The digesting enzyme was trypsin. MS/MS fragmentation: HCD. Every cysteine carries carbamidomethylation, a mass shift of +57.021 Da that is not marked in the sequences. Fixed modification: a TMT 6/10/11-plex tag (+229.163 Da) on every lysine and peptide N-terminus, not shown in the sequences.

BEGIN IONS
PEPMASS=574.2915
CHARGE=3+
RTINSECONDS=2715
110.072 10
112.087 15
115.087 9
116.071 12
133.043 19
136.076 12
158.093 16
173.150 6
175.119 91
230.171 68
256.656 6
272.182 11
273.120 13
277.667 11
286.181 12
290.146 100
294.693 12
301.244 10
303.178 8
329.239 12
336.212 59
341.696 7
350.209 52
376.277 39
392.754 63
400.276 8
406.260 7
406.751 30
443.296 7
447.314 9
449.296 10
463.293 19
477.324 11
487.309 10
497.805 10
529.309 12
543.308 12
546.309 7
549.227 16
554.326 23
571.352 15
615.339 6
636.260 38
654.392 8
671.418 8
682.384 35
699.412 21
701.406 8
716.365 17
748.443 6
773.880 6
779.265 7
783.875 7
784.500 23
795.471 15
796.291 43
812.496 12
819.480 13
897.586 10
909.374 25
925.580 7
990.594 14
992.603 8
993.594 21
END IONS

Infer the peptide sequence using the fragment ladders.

A neutral mass of 1719.853 Da follows from the precursor at m/z 574.2915 with charge 3+.

y series, reading in from the C-terminus, initial value water plus a proton (19.018):
y1 175.119: +156.101 = R
y2 290.146: +115.027 = D
y? 549.227: +259.081 = possibly C(+57.02) + V, or M + Q
y? 636.260: +87.033 = S
y? 796.291: +160.031 = C(+57.02)
y? 909.374: +113.083 = L/I
Between the last y ion and the whole peptide (MH+): 811.49 = a gap, left open

b ladder (N-terminus first), start = proton (1.007):
b2 443.296: +442.289 = possibly G + R, or N + V, after taking off the terminal +229.16
b3 571.352: +128.056 = Q
b4 699.412: +128.060 = Q
b5 812.496: +113.084 = L/I
b6 925.580: +113.084 = L/I

What the steps support is <gap 442.289>QQLLCS<gap 259.081>DR; they leave the rest open. Any L could be I.

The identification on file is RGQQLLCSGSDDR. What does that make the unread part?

442.289 Da is (tmt)-RG, whose residues add up to 442.286.
259.081 Da is GSD, whose residues add up to 259.080.
Calculated mass 1719.853 Da; observed 1719.853 Da.

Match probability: 0.99
Annotation: 175.119: y1 +R, 290.146: y2 +D, 549.227: y5 +GSD, 636.260: y6 +S, 796.291: y7 +C, 909.374: y8 +L, 443.296: b2 +RG, 571.352: b3 +Q, 286.181: b3^2+, 699.412: b4 +Q, 350.209: b4^2+, 812.496: b5 +L, 406.751: b5^2+, 925.580: b6 +L, 463.293: b6^2+, 543.308: b7^2+ +C, 615.339: b9^2+ +SG, 716.365: b11^2+ +SD, 773.880: b12^2+ +D, 158.093: y1-17, 273.120: y2-17, 779.265: y7-17, 554.326: b3-17, 277.667: b3-17^2+, 682.384: b4-17, 341.696: b4-17^2+, 795.471: b5-17, 671.418: a4, 784.500: a5, 897.586: a6, 112.087: imm R-17, 133.043: imm C(cam), 230.171: intact tag